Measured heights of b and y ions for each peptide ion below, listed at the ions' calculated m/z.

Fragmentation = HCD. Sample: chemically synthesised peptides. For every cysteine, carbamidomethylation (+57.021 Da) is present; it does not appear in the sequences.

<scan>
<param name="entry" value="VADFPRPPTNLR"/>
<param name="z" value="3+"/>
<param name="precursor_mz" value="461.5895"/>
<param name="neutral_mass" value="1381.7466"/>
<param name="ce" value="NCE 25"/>
<mz>171.113 175.119 286.140 288.203 343.685 349.203 392.211 402.246 427.254 433.208 475.780 549.314 600.346 606.828 642.346 686.362 697.399</mz>
<height>115 13 54 3 1 5 1 4 5 3 232 329 4 999 681 2 24</height>
<ann>"b2" "y1" "b3" "y2" "b6 2+" "y6 2+" "b7 2+" "y3" "y7 2+" "b4" "y8 2+" "y9 2+" "y5" "y10 2+" "y11 2+" "b6" "y6"</ann>
</scan>

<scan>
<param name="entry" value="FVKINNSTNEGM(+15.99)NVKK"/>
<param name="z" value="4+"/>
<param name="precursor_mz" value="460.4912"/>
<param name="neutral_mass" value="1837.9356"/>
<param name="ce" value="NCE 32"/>
<mz>147.113 244.663 244.665 247.144 275.208 301.687 318.181 346.175 346.692 358.708 374.276 375.239 468.234 488.319 488.323 518.758 531.607 562.274 564.630 574.291 602.366 619.296 635.354 676.317 676.319 692.376 716.409 732.859 796.907 821.419 935.461 1036.509</mz>
<height>703 31 31 526 627 28 73 35 382 112 141 53 762 610 610 532 327 301 93 45 305 141 176 145 145 999 259 160 43 420 249 39</height>
<ann>"y1" "y4 2+" "b4 2+" "b2" "y2" "b5 2+" "y5 2+" "y9 3+" "y6 2+" "b6 2+" "y3" "b3" "y8 2+" "y4" "b4" "y9 2+" "y14 3+" "y10 2+" "y15 3+" "b10 2+" "b5" "y11 2+" "y5" "y12 2+" "b12 2+" "y6" "b6" "y13 2+" "y14 2+" "y7" "y8" "y9"</ann>
</scan>

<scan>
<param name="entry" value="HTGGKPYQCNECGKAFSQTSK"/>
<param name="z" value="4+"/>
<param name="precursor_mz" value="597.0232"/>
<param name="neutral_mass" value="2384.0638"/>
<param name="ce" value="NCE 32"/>
<mz>147.113 234.145 239.114 335.193 463.251 481.252 550.283 557.271 563.580 572.254 635.614 636.775 641.614 678.814 697.352 716.326 745.301 750.009 758.830 768.389 822.859 904.391 952.917</mz>
<height>384 353 600 200 153 224 408 259 146 112 446 137 142 111 666 457 216 890 289 999 342 175 653</height>
<ann>"y1" "y2" "b2" "y3" "y4" "b5" "y5" "y10 2+" "b15 3+" "b10 2+" "y16 3+" "b11 2+" "b17 3+" "y12 2+" "y6" "y19 3+" "b13 2+" "y20 3+" "y13 2+" "y7" "y14 2+" "y15 2+" "y16 2+"</ann>
</scan>

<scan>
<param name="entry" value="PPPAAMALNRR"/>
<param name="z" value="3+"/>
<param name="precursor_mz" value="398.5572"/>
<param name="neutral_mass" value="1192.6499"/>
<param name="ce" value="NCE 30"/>
<mz>175.119 195.113 315.196 331.220 363.203 380.716 416.235 434.240 445.263 451.753 500.279 510.276 548.806 558.347 629.384 760.425 831.462 902.499 999.552</mz>
<height>71 25 3 3 2 11 52 7 6 147 999 3 382 8 13 12 12 11 9</height>
<ann>"y1" "b2" "y5 2+" "y2" "b4" "y6 2+" "y7 2+" "b5" "y3" "y8 2+" "y9 2+" "b10 2+" "y10 2+" "y4" "y5" "y6" "y7" "y8" "y9"</ann>
</scan>

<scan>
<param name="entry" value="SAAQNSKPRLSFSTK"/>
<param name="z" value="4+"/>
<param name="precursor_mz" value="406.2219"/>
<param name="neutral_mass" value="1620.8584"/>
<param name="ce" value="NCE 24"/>
<mz>147.113 159.076 464.925 468.269 488.604 512.283 575.833 632.854 696.883</mz>
<height>76 133 97 77 999 318 35 234 55</height>
<ann>"y1" "b2" "y12 3+" "y8 2+" "y13 3+" "y14 3+" "y10 2+" "y11 2+" "y12 2+"</ann>
</scan>

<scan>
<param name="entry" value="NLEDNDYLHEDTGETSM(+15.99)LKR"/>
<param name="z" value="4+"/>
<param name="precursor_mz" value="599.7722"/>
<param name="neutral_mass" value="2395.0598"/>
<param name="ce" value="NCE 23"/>
<mz>175.119 228.134 357.177 376.210 416.298 469.242 473.889 511.584 519.766 565.938 577.280 604.281 641.801 642.295 680.637 710.330 723.652 751.413 761.346 766.872 848.404 905.917 962.939</mz>
<height>4 190 42 12 2 3 14 11 25 20 8 26 14 71 315 35 999 7 49 16 17 8 8</height>
<ann>"y1" "b2" "b3" "y6 2+" "y3" "y8 2+" "y12 3+" "y13 3+" "y9 2+" "y14 3+" "y10 2+" "y15 3+" "y11 2+" "y16 3+" "y17 3+" "y12 2+" "y18 3+" "y6" "y19 3+" "y13 2+" "y14 2+" "y15 2+" "y16 2+"</ann>
</scan>

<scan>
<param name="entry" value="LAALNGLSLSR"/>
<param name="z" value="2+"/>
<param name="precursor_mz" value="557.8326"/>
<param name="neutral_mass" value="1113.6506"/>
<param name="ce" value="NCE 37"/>
<mz>175.119 185.128 256.166 262.151 369.250 375.235 462.267 540.314 575.351 632.373 746.416 853.514 859.500 930.537 1001.574</mz>
<height>252 999 576 75 64 78 304 52 121 573 742 14 285 367 135</height>
<ann>"y1" "b2" "b3" "y2" "b4" "y3" "y4" "b6" "y5" "y6" "y7" "b9" "y8" "y9" "y10"</ann>
</scan>